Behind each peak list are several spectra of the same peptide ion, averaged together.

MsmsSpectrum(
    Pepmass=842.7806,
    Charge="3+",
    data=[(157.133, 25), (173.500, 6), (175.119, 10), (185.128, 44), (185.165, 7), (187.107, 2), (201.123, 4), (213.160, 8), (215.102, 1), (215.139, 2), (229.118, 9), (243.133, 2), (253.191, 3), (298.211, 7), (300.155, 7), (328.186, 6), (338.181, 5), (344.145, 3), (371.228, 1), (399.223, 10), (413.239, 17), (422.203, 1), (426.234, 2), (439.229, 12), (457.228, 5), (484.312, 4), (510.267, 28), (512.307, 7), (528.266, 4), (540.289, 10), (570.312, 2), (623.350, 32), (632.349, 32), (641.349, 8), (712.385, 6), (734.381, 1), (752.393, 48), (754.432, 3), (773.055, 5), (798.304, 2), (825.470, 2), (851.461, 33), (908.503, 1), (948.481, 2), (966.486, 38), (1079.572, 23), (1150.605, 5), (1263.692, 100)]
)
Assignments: 175.119 is y1 +R; 338.181 is y2 +Y; 439.229 is y3 +T; 510.267 is y4 +A; 623.350 is y5 +I; 752.393 is y6 +E; 851.461 is y7 +V; 426.234 is y7^2; 966.486 is y8 +D; 1079.572 is y9 +L; 540.289 is y9^2; 1150.605 is y10 +A; 1263.692 is y11 +L; 632.349 is y11^2; 422.203 is y3-NH3; 734.381 is y6-H2O; 948.481 is y8-H2O; 157.133 is int(LA-CO); 185.128 is int(LA); 187.107 is int(DV-CO); 201.123 is int(LD-CO); 215.102 is int(DV); 215.139 is int(EL-CO); 229.118 is int(LD); 243.133 is int(EL); 298.211 is int(LAL); 300.155 is int(ALD); 328.186 is int(LDV); 344.145 is int(DVE); 399.223 is int(ALDV); 413.239 is int(LALD); 457.228 is int(LDVE)
Leading candidate: KEYQELMNVKLALDVEIATYR
Confidence: very high
Modified residues: none | Molecular formula: C113H184N28O35S | Matched intensity: 89% | Backbone bonds with an ion: 11 of 20

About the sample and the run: The sample was obtained from Homo sapiens. Fragmentation | HCD.